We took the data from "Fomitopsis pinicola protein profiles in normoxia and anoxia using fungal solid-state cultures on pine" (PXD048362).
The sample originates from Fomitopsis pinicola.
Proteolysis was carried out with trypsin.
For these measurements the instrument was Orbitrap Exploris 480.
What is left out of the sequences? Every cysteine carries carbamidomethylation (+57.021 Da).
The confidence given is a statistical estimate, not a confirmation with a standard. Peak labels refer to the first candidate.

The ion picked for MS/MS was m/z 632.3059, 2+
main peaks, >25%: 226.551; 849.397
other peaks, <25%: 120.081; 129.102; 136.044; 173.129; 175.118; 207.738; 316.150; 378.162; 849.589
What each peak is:
mz,ion
849.397,y(7)
316.150,b(3)
175.118,y(1)
173.129,a(2)
Candidate: ISDVPMGPEYR
Assignment confidence: 0.90
Could also be: none in contention
Modifications: none
Formula: C55H86N14O18S
Error: +0.6 ppm
Intensity explained: 30%
Backbone bonds with an ion: 3 of 10
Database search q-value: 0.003
Neutral mass: 1262.597 Da